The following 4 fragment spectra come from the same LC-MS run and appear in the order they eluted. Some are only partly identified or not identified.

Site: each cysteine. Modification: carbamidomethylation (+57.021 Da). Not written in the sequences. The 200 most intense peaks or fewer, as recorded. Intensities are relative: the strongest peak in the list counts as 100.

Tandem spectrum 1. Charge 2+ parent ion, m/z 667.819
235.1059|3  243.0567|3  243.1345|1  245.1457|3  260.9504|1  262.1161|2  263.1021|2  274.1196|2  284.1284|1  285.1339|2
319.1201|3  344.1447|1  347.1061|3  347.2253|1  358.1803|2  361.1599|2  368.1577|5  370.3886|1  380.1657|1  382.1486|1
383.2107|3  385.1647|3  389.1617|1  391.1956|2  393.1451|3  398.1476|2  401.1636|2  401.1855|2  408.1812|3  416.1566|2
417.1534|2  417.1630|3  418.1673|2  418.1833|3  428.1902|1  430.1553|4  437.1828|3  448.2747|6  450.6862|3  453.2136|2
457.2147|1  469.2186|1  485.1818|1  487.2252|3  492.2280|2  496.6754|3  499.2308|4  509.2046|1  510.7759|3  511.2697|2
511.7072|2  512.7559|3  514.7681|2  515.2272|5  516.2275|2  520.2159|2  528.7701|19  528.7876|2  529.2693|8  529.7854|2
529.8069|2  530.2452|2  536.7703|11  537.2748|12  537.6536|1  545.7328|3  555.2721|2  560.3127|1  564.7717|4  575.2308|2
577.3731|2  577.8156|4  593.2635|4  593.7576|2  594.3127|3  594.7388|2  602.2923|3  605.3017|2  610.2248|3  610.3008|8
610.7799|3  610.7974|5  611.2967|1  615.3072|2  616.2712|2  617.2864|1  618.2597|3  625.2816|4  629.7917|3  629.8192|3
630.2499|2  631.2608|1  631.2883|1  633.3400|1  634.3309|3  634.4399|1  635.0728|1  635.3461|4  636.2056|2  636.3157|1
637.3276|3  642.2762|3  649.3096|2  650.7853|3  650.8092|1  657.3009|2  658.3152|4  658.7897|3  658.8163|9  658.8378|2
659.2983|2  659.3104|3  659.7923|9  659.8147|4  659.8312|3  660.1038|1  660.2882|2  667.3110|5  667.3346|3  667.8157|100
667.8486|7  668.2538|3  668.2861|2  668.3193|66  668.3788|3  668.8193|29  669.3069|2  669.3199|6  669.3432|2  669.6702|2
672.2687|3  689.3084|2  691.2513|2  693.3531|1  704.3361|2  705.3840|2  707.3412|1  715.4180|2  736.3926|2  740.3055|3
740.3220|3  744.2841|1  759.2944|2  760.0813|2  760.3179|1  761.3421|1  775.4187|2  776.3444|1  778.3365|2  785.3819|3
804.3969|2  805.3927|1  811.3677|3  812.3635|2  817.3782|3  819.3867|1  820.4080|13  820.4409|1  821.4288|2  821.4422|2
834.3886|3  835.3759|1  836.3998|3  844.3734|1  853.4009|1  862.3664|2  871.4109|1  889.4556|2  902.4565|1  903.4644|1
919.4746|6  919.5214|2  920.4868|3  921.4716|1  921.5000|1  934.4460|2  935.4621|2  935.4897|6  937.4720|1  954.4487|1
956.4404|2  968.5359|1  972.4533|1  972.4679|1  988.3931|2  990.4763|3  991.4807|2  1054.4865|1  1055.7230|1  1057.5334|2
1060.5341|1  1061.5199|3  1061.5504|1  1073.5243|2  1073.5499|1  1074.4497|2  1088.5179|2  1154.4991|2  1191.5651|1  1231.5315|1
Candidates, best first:
- DFH[+15.9949]VDEQTTVK | 70%
Interpreted peaks:
m/z 235.11: a2
m/z 263.10: b2
m/z 344.14: int(VDE)
m/z 347.23: y3
m/z 368.16: int(H[+15.9949]VD)
m/z 398.15: b3-H2O
m/z 416.16: b3
m/z 448.27: y4
m/z 515.23: b4
m/z 516.23: b4 13C
m/z 536.77: y9++
m/z 537.27: y9++ 13C
m/z 610.30: y10++
m/z 610.80: y10++ 13C
m/z 611.30: y10++ 13C2
m/z 630.25: b5
m/z 658.82: precursor-H2O++
m/z 667.82: precursor++
m/z 705.38: y6
m/z 759.29: b6
m/z 820.41: y7
m/z 902.46: y8-NH3
m/z 919.47: y8
m/z 988.39: b8

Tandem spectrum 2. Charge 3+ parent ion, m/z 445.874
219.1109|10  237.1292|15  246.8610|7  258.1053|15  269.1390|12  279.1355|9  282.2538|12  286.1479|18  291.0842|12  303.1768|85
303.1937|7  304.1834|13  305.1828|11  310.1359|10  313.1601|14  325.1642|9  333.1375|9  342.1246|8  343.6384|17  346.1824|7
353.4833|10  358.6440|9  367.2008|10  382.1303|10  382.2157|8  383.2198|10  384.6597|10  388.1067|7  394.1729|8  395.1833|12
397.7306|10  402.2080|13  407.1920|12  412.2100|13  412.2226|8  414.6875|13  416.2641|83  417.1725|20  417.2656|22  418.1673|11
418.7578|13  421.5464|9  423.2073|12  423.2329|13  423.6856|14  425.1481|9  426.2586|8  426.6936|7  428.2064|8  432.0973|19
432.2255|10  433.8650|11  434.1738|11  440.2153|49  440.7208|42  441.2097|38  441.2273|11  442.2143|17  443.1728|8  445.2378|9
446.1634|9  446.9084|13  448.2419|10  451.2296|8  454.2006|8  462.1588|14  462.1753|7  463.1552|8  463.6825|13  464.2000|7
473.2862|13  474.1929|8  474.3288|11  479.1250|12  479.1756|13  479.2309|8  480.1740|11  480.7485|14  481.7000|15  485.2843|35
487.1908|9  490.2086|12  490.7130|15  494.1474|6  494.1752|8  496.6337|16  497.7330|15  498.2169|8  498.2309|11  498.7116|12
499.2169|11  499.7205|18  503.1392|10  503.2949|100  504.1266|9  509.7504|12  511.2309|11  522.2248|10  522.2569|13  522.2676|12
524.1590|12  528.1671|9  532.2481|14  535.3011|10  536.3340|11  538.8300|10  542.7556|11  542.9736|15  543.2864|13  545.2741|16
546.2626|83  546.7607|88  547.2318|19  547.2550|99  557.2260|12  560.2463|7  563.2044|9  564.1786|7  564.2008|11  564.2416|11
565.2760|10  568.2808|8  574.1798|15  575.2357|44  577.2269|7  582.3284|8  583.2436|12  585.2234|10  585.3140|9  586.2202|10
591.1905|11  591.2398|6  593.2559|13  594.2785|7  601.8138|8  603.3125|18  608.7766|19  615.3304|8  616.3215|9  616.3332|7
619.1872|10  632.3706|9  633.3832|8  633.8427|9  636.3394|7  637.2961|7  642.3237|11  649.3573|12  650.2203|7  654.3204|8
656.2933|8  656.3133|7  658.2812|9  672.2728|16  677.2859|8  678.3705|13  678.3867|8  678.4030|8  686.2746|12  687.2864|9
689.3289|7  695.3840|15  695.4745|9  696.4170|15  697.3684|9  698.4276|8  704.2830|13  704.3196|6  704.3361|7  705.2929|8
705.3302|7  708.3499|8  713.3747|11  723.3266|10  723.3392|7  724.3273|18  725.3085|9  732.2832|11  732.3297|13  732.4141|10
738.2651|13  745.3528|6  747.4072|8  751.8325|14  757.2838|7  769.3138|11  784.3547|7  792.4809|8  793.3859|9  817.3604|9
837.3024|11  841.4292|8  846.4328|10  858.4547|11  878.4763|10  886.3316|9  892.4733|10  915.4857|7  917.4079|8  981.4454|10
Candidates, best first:
- ELPDPQESIQR + an aluminium ion in place of three protons (+23.958 Da) (site open) | 90%
From protein: Serotransferrin (TF, Q29443)
Interpreted peaks:
m/z 286.15: y2-NH3
m/z 303.18: y2
m/z 304.18: y2 13C
m/z 416.26: y3
m/z 417.27: y3 13C
m/z 441.21: y7++
m/z 485.28: y4-H2O
m/z 490.21: y8-NH3++
m/z 490.71: y8-NH3++ 13C
m/z 494.15: int(DPQE[+23.9581])
m/z 498.71: y8++
m/z 499.22: y8++ 13C
m/z 503.29: y4
m/z 547.26: y9++
m/z 656.29: y5
m/z 784.35: y6

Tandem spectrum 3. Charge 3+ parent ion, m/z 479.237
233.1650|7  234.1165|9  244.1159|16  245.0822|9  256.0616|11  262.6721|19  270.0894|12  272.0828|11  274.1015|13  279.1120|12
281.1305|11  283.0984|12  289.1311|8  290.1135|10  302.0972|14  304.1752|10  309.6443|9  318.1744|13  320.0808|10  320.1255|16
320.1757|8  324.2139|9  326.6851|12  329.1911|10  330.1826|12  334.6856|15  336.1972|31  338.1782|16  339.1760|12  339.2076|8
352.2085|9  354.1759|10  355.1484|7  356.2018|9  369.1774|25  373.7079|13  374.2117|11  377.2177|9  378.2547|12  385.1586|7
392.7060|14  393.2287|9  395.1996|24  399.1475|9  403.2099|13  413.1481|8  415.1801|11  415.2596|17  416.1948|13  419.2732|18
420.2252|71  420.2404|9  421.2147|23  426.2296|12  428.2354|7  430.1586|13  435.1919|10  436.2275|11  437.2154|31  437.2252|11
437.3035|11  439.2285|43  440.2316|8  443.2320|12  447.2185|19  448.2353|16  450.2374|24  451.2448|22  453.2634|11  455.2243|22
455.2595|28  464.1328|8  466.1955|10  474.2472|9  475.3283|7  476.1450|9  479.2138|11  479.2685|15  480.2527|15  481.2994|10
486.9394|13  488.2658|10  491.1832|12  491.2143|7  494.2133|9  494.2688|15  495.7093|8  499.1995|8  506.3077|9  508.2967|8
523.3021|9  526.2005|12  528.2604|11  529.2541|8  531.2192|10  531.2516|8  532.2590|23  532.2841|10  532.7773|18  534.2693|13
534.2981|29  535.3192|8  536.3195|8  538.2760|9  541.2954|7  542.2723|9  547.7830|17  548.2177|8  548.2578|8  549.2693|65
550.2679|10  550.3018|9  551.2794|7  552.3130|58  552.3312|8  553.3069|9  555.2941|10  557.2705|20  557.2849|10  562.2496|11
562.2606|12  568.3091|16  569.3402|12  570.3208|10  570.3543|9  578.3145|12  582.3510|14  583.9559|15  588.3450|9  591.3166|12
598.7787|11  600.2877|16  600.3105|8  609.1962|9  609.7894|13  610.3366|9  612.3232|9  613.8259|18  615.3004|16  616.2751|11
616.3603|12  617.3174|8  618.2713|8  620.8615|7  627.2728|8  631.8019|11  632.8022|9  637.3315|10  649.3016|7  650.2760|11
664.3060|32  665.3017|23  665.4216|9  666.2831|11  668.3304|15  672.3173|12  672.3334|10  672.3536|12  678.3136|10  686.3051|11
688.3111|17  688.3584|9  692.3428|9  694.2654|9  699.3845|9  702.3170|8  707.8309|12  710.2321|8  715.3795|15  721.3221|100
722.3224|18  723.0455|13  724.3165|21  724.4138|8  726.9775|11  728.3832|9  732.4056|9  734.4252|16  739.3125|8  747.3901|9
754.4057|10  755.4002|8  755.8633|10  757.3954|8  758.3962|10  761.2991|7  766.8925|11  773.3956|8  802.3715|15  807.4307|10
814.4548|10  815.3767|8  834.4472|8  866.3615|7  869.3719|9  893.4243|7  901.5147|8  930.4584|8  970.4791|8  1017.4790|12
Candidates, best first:
- SLH[+15.9949]TLFGDELCK | 45%
Interpreted peaks:
m/z 289.13: y2-H2O
m/z 290.11: y2-NH3
m/z 302.10: int(GDE)
m/z 320.13: int(FGD)
m/z 354.18: b3
m/z 415.18: int(GDEL)
m/z 420.23: y3
m/z 437.22: b4-H2O
m/z 455.22: b4
m/z 531.25: y4-H2O
m/z 549.27: y4
m/z 550.27: y4 13C
m/z 550.30: b5-H2O
m/z 568.31: b5
m/z 664.31: y5
m/z 715.38: b6
m/z 721.32: y6
m/z 722.32: y6 13C

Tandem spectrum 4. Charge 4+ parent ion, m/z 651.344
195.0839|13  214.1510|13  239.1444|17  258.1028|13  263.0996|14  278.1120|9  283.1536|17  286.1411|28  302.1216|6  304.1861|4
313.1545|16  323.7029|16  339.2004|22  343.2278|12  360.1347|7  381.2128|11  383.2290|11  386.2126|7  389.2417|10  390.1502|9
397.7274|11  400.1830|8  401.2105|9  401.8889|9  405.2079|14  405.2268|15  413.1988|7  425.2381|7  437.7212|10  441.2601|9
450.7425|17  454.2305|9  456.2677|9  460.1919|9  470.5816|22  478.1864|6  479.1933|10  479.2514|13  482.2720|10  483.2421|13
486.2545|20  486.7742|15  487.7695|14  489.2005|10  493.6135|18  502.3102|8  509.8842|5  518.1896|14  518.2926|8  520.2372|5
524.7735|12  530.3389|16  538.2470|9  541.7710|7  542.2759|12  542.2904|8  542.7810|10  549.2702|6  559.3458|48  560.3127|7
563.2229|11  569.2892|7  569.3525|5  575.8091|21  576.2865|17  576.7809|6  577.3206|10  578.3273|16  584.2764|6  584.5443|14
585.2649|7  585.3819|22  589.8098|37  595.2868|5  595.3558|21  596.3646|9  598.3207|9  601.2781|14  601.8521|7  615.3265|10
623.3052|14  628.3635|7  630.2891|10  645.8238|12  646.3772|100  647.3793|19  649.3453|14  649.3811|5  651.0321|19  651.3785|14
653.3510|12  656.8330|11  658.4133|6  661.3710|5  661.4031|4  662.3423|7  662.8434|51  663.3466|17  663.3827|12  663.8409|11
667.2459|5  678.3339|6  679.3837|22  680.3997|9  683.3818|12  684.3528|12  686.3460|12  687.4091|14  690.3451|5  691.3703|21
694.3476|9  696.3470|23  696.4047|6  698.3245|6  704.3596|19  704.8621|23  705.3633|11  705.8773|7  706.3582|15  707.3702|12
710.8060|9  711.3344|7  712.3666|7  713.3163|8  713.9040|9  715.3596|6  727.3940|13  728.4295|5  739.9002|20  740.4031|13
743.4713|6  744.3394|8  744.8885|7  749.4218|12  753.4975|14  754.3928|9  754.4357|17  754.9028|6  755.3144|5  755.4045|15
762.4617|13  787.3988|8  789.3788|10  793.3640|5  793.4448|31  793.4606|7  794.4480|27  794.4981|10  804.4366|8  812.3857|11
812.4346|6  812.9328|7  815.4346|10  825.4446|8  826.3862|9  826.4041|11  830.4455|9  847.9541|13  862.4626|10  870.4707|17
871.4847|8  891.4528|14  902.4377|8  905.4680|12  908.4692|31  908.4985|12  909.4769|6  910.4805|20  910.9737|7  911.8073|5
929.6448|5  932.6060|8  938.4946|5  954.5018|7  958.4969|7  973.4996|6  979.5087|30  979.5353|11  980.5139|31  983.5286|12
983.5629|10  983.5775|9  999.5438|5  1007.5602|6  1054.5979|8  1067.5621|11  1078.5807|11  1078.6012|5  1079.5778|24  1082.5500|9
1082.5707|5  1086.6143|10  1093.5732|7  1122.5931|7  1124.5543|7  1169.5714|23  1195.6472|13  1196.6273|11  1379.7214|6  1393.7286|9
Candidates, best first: unidentified

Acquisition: The study's record names Homo sapiens and Sus scrofa domesticus. Sample conditions: material: bioengineered gastric mucus (organoid air-liquid interface monolayer); strain: gastric organoid. The peptides come from proteins digested with trypsin. MS instrument: Bruker Daltonics timsTOF series.